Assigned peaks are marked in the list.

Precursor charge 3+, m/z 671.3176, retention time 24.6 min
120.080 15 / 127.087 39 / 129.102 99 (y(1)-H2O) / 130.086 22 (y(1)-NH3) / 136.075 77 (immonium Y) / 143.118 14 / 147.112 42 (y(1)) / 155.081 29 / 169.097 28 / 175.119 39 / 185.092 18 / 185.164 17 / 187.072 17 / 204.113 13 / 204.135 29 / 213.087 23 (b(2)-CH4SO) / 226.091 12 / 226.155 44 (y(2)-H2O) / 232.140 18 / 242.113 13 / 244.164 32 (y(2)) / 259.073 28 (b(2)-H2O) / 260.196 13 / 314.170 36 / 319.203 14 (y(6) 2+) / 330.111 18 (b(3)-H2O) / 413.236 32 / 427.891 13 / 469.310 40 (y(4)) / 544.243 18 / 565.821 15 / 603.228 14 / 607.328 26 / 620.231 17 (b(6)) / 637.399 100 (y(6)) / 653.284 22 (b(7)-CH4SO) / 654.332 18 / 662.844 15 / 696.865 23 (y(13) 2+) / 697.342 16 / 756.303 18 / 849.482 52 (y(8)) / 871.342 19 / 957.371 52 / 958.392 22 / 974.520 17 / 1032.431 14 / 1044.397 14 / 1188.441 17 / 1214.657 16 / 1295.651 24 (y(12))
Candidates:
#1 EM[Oxidation]ASQGPPGYEPDPAPKPK (90%)
Elemental formula: C88H134N22O30S
Calculated mass: 2010.9357 Da
Error: -2.3 ppm
Bond coverage: 7 of 18
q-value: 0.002
Observed mass: 2010.931 Da
Order not shown by the fragments: E1-G6, P8-E11, P12-D13, P14-A15, P16-K17

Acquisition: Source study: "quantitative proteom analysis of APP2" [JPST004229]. The sample material stems from Arabidopsis thaliana. Proteolysis was carried out with trypsin. The spectra come from Orbitrap Exploris 480, and fragmentation was by HCD.